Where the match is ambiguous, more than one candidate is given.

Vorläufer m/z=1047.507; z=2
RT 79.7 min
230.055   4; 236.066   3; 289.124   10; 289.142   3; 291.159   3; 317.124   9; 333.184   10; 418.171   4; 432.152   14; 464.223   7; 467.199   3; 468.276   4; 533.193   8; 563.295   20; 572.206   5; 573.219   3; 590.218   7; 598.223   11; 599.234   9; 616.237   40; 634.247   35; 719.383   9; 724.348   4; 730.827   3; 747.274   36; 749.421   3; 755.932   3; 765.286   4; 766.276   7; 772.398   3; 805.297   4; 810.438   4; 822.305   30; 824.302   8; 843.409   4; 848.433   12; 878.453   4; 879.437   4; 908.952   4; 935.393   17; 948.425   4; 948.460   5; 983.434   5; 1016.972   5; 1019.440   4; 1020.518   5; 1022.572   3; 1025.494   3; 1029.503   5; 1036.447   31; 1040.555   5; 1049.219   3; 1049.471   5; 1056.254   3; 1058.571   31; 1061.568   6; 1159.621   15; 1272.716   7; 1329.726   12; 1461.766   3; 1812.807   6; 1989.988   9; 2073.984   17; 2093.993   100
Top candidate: [Carbamidomethyl]-C[Carbamidomethyl]VDTTMGLTPLEGVVMGTR
Probability correct: 75%
Could also be: something else, 25%
Measured neutral mass: 2092.999 Da
Fragment assignments:
y3 333.184
y4 464.223
y5 563.295
y7 719.383
y8 848.433
y10 1058.571
y11 1159.621
y12 1272.716
y13 1329.726
b2 317.124
b3 432.152
b4 533.193
b5 634.247
b6 765.286
b7 822.305
b8 935.393
b9 1036.447
y10-18 1040.555
y15-18^2 772.398
b5-18 616.237
b6-18 747.274
prec 2093.993

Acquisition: The proteins were cleaved with trypsin.